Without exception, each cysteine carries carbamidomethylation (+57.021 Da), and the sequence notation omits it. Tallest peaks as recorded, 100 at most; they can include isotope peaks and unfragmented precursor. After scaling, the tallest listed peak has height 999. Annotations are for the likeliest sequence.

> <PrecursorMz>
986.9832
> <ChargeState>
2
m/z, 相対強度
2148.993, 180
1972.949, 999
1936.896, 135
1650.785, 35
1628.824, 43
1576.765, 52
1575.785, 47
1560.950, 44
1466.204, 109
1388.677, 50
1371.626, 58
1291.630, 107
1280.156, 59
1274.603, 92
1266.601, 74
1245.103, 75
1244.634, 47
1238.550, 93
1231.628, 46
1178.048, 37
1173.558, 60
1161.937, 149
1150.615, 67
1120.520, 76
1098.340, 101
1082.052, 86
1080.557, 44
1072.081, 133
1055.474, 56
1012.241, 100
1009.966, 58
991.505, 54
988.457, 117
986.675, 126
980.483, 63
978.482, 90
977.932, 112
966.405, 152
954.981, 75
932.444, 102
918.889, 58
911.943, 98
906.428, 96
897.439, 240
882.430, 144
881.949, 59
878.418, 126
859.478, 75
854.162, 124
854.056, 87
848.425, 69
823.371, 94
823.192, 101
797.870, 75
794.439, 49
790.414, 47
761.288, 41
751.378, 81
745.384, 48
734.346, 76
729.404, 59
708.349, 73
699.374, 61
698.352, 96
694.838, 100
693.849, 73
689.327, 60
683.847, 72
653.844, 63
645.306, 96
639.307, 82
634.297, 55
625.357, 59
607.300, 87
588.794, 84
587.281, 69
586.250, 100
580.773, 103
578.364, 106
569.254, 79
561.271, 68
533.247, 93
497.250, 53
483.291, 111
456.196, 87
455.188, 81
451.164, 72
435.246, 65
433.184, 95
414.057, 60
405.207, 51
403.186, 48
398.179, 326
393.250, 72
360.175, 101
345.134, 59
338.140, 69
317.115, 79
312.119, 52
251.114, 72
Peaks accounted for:
398.179 → b_3
699.374 → y_5
708.349 → b_6
823.371 → b_7
1274.603 → b_12
1575.785 → y_14
1628.824 → b_15
Match: NPWPNVDAHSGVLLQYY
Estimated confidence: possible, 40%
Alternatives: something unlisted - possible, 60%
Measured neutral mass: 1971.952 Da

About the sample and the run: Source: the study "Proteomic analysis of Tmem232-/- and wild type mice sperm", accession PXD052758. The sample originates from Mus musculus. Recorded for this sample: material: sperm from caudal epididymis; time: 8 weeks old; multiplexed genotypes: Tmem232 knockout and wild type. Digestion was done with trypsin. Instrument of acquisition: timsTOF Pro. Fragments with a clear isotope pattern were recalculated as singly charged ions.